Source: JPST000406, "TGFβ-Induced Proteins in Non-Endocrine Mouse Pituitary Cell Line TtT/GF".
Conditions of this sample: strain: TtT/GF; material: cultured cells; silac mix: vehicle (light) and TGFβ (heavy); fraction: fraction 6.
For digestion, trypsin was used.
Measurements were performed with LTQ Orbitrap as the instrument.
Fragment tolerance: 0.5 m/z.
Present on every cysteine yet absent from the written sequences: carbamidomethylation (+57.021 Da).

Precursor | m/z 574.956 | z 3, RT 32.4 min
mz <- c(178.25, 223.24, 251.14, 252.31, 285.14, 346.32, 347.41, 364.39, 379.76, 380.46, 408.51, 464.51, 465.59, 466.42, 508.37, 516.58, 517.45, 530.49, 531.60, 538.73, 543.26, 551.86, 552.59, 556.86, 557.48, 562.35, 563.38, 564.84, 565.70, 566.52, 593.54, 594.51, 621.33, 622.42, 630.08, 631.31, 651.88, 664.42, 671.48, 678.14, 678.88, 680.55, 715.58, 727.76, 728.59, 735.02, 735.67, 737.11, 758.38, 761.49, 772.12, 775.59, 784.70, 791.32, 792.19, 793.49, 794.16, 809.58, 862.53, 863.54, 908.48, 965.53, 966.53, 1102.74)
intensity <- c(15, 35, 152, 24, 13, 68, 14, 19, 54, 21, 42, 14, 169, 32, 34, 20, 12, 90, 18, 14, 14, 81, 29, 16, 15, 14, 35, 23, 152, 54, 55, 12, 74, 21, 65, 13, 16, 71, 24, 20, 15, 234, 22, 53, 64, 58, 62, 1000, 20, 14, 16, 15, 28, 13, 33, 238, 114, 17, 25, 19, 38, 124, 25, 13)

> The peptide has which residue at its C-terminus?
It is arginine (R).

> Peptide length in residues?
17 amino acid residues.

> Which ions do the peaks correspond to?
| m/z | ion |
|---|---|
| 737.11 | y15++ |
| 793.49 | y8 or y16++ |
| 680.55 | y14++ |
| 465.59 | b9++ or y5 |
| 251.14 | b2 |
| 565.70 | b11++ |
| 965.53 | y10 |
| 530.49 | b10++ |
| 551.86 | y11++ |
| 621.33 | b6 |
| 664.42 | y7 |
| 346.32 | b3-H2O |
| 630.08 | b12++ |
| 593.54 | y6 |
| 379.76 | b7++ |
| 908.48 | y9 |
| 223.24 | a2 |
| 966.53 | y10 isotope |
| 671.48 | y14-H2O++ |
| 715.58 | b15++ |
| 622.42 | b6 isotope |
| 594.51 | y6 isotope |

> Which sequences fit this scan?
HLLGAEHGDEAQGGGLR[+6.0201] - high

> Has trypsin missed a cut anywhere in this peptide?
No.

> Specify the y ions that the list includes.
y6, y7, y9, y10, y11, y14 and y15.

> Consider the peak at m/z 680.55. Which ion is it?
m/z 680.55 = y14++; the last 14 residues (GAEHGDEAQGGGLR), charge 2+.